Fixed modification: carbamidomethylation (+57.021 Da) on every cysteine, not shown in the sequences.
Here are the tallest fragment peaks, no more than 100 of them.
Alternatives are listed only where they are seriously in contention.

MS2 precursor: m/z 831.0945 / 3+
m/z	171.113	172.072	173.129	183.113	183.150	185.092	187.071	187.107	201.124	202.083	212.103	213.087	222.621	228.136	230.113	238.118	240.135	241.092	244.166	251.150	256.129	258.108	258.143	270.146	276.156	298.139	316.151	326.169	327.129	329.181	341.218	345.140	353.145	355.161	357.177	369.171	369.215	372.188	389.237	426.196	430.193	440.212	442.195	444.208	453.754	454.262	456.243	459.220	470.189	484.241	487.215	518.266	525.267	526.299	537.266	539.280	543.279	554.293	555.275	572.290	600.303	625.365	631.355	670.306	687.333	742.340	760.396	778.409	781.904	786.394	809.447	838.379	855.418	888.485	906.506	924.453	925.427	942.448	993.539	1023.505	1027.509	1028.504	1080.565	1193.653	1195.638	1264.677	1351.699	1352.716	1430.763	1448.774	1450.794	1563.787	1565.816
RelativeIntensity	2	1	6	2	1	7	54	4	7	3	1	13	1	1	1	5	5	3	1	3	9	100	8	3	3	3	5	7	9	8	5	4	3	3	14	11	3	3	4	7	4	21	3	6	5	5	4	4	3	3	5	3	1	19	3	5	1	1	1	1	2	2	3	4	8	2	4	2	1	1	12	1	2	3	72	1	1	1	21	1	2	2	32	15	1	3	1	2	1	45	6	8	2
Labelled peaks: 276.16 (y2 +EK), 389.24 (y3 +L), 526.30 (y4 +H), 625.37 (y5 +V), 809.45 (y7 +PS), 906.51 (y8 +P), 453.75 (y8²⁺), 993.54 (y9 +S), 1080.57 (y10 +S), 1193.65 (y11 +L), 1264.68 (y12 +A), 1351.70 (y13 +S), 1448.77 (y14 +P), 1563.79 (y15 +D), 187.07 (b2 +DA), 258.11 (b3 +A), 357.18 (b4 +V), 444.21 (b5 +S), 258.14 (y2-H2O), 888.49 (y8-H2O), 1430.76 (y14-H2O), 426.20 (b5-H2O), 539.28 (b6-H2O), 230.11 (a3), 329.18 (a4), 171.11 (internal AV), 172.07 (internal GN), 173.13 (internal SL-CO), 183.11 (internal SL-H2O), 185.09 (internal PS), 187.11 (internal VS), 201.12 (internal SL), 202.08 (internal NS), 213.09 (internal DP), 238.12 (internal PSA-H2O), 251.15 (internal HL), 256.13 (internal PSA), 298.14 (internal SLD-H2O), 316.15 (internal SLD), 326.17 (internal LDP), 369.22 (internal PSAL), 372.19 (internal SLGN), 430.19 (internal NSLD), 456.24 (internal PSALS), 543.28 (internal PSALSS), 631.36 (internal PPSVHL)
Peptide call: DAAVSLGNSLDPSALSSPPSVHLEK (very strong, 99%)
Modified residues: none; Monoisotopic mass: 2490.2602 Da; Backbone bonds with an ion: 17 of 24; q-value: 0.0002; Source protein: Carboxypeptidase Y inhibitor (BJF96_g24, A0A2J8CGS1); Protein positions: 68-92; Species: Verticillium dahliae; Precursor neutral mass: 2490.262 Da; Residues the ladder does not order: D1-A2, L6-L10, P19-S20, E24-K25

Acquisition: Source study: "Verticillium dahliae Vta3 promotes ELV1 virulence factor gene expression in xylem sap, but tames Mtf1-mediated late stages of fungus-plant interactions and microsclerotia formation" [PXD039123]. Species of origin: Verticillium dahliae JR2. Mycelium grown 5 days in potato dextrose medium; protein extraction, GFP-Trap agarose pull-down, chloroform-methanol extraction, trypsin digest with RapiGest, StageTip cleanup; nanoLC-MS/MS on Q Exactive HF (HCD), MaxQuant/Perseus label-free analysis. Recorded for this sample: strain: JR2; material: mycelium; medium: potato dextrose medium; time: 5 days growth; extract: GFP-Trap pull-down eluate. For digestion, trypsin was used. For these measurements the instrument was Q Exactive HF. Fragments with a clear isotope pattern were recalculated as singly charged ions.